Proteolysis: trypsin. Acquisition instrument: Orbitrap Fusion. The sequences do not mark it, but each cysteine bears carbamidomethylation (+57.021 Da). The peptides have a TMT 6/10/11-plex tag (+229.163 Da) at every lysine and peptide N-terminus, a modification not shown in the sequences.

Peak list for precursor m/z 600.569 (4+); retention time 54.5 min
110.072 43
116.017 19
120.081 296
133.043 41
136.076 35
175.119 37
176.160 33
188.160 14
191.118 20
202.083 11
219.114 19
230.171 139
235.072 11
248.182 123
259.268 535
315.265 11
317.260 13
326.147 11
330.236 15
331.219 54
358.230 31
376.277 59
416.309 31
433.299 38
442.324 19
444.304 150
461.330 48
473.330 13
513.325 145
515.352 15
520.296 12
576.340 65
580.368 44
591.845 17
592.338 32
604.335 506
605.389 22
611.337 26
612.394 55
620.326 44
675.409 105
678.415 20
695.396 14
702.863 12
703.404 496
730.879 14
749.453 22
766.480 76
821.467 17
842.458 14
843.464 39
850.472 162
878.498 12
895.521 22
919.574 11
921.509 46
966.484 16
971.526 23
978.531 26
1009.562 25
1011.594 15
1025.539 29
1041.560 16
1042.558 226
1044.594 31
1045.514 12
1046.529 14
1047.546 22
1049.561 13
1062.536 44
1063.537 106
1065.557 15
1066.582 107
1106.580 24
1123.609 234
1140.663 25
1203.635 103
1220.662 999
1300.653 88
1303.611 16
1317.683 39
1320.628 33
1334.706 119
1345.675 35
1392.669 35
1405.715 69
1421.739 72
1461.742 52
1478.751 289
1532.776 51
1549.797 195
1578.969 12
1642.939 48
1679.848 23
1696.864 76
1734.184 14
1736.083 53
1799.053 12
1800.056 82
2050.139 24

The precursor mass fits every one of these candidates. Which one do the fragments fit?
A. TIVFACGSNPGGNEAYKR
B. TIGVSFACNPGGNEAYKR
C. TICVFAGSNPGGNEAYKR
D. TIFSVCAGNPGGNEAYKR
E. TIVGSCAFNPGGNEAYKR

Best fit: C
Matched b and y ion counts: 15 for A, 11 for B, 20 for C, 12 for D and 11 for E.

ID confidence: almost certain
What each peak is: 120.081 F immonium, 133.043 C(cam) immonium, 136.076 Y immonium, 175.119 y_1, 191.118 FA-CO internal, 202.083 SN internal, 219.114 FA internal, 230.171 cleaved tag, 326.147 NPGG internal, 331.219 b_1, 416.309 a_2, 444.304 b_2, 515.352 y_2-NH3, 576.340 a_3, 604.335 b_3, 675.409 a_4, 678.415 y_3-NH3, 702.863 y_11-NH3²⁺, 703.404 b_4, 730.879 y_12-H2O²⁺, 749.453 y_4-NH3, 766.480 y_4, 850.472 b_5, 878.498 y_5-NH3, 895.521 y_5, 921.509 b_6, 978.531 b_7, 1009.562 y_6, 1047.546 b_8-H2O, 1049.561 y_7-NH3, 1065.557 b_8, 1066.582 y_7, 1106.580 y_8-NH3, 1123.609 y_8, 1203.635 y_9-NH3, 1220.662 y_9, 1317.683 y_10-NH3, 1334.706 y_10, 1421.739 y_11, 1461.742 y_12-NH3, 1478.751 y_12, 1532.776 y_13-NH3, 1549.797 y_13, 1679.848 y_14-NH3, 1696.864 y_14